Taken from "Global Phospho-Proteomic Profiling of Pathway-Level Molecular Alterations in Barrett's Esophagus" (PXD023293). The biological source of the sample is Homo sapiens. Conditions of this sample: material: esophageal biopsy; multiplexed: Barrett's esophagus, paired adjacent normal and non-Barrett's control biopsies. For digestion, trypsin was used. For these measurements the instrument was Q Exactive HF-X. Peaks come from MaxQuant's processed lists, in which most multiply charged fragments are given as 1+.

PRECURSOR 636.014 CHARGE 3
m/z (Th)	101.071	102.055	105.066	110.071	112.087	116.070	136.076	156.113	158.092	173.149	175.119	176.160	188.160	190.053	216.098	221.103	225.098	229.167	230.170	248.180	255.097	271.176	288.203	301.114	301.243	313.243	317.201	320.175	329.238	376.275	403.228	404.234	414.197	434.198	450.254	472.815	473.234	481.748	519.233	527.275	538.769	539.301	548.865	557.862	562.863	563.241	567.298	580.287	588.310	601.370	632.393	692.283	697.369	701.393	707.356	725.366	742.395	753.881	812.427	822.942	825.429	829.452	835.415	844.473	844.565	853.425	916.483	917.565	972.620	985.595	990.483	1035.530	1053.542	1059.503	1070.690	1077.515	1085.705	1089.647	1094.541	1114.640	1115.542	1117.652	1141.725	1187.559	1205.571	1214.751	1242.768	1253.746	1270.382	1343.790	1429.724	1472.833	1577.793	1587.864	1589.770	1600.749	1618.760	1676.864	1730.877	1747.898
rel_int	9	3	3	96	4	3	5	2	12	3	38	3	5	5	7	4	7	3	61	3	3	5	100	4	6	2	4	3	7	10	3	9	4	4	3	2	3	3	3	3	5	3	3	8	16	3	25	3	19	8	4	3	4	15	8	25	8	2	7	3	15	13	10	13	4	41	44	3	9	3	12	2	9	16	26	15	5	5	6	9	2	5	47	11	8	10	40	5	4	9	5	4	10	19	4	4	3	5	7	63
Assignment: [+229.1629]-VASK[+229.1629]QLEEEDGSR
Confidence: very likely, 90%
PTMs: a TMT 6/10/11-plex tag on the N-terminus and a TMT 6/10/11-plex tag on K4 | Formula: C74[13C]8H138N20[15N]2O29 | Monoisotopic mass: 1905.0209 Da | Intensity explained: 20% | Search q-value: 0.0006 | Source protein: Coatomer subunit gamma-1 (COPG1, Q9Y678) | Taxon: Homo sapiens | Order not fixed by the main ion series: S3-K4
Peaks accounted for:
101.071,imm Q
102.055,imm E
112.087,imm R-NH3
158.092,y1-NH3
175.119,y1
230.170,intact tag
301.243,a1
329.238,b1
434.198,y4
563.241,y5
692.283,y6
753.881,y11(2+)
822.942,b11(2+)
844.565,b4
972.620,b5
1085.705,b6
1214.751,b7
1343.790,b8
1472.833,b9
1577.793,y12
1587.864,b10